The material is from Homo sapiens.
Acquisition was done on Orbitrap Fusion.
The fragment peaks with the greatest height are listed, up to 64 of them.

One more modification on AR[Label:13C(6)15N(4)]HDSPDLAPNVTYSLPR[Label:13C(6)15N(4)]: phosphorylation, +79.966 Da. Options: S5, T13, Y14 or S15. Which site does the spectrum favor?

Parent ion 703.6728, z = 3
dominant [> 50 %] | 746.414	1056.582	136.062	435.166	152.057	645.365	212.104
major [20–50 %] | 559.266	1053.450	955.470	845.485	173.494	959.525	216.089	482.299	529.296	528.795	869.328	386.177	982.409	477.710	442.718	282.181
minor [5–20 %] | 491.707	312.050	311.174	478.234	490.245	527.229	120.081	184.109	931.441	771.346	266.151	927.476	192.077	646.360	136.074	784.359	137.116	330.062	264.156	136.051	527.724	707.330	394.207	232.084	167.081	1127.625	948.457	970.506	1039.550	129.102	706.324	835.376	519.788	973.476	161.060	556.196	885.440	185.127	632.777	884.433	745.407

Result: site S5, AR[Label:13C(6)15N(4)]HDS[Phospho]PDLAPNVTYSLPR[Label:13C(6)15N(4)]. Modification at S5 explains b7++ at 435.166, y6 at 746.414 and y9 at 1056.582; modification at T13 does not. S5, not Y14, is consistent with b7++ at 435.166, y6 at 746.414 and y9 at 1056.582. Judged by b7++ at 435.166, y6 at 746.414 and y9 at 1056.582, the fit is to S5 and not to S15.

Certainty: firm
What each peak is: immonium Y = 136.074; int(PN-CO) = 184.109; y1 = 185.127; int(PN) = 212.104; y2 = 282.181; int(PNV) = 311.174; b7-H3PO4++ = 386.177; b7++ = 435.166; b8-H3PO4++ = 442.718; b9-H3PO4++ = 478.234; y4 = 482.299; b4 = 490.245; b8++ = 491.707; y9-H2O++ = 519.788; b9++ = 527.229; b9++ 13C = 527.724; y9++ = 528.795; y9++ 13C = 529.296; b5-H3PO4 = 559.266; b11++ = 632.777; y5 = 645.365; y5 13C = 646.360; y6 = 746.414; b7-H3PO4 = 771.346; y7 = 845.485; b7 = 869.328; b8-H3PO4 = 884.433; b8-H3PO4 13C = 885.440; b9-H3PO4 = 955.470; y8 = 959.525; y17-H3PO4++ = 970.506; b8 = 982.409; y9-NH3 = 1039.550; b9 = 1053.450; y9 = 1056.582; y10 = 1127.625